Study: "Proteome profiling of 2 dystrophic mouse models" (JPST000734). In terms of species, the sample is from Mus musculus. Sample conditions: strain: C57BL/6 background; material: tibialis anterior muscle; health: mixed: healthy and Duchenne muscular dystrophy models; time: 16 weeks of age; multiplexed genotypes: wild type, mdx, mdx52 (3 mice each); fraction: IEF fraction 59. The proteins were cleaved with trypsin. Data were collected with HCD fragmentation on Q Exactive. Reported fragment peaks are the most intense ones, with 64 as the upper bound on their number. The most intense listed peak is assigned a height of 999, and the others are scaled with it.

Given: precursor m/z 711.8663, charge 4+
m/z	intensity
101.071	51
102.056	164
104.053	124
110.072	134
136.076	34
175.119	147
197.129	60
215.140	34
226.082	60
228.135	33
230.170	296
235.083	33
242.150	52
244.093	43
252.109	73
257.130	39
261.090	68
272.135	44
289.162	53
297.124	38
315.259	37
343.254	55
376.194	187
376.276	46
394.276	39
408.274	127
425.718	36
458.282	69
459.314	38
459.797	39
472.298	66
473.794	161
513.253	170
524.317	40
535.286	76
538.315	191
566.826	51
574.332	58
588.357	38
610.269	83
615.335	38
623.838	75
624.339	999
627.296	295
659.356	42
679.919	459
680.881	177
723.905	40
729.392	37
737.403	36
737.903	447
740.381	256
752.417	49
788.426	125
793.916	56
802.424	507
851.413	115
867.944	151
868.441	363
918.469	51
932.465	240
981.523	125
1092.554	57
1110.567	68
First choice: [TMT6plex]-K[Succinyl]K[TMT6plex]MEGDLNEMEIQLNHSNR (strong, 90%)
Chemical formula: C113[13C]8H200N32[15N]2O40S2 | Precursor error: +1.7 ppm | Intensity explained: 81% | Backbone bonds with an ion: 18 of 18 | Observed mass: 2843.436 Da | Order not shown by the fragments: none
Annotated peaks: [(101.071, "imm. Q"), (102.056, "imm. E"), (104.053, "imm. M"), (110.072, "imm. H"), (175.119, "y1"), (226.082, "int(NE-H2O)"), (228.135, "int(LN)"), (230.170, "cleaved tag"), (242.150, "int(IQ)"), (244.093, "int(NE)"), (252.109, "int(NH)"), (257.130, "y4^2"), (261.090, "int(ME)"), (272.135, "y2-NH3"), (289.162, "y2"), (376.194, "y3"), (408.274, "b2^2"), (425.718, "y7-H2O^2"), (458.282, "b1"), (473.794, "b3^2"), (513.253, "y4"), (535.286, "b9^3"), (538.315, "b4^2"), (566.826, "b5^2"), (610.269, "y5-NH3"), (615.335, "b6-H2O^2"), (624.339, "b6^2"), (627.296, "y5"), (680.881, "b7^2"), (729.392, "b8-NH3^2"), (737.903, "b8^2"), (740.381, "y6"), (793.916, "b9-NH3^2"), (802.424, "b9^2"), (851.413, "y7-NH3"), (867.944, "b10^2"), (868.441, "y7"), (932.465, "b11^2"), (981.523, "y8"), (1092.554, "y9-H2O"), (1110.567, "y9")]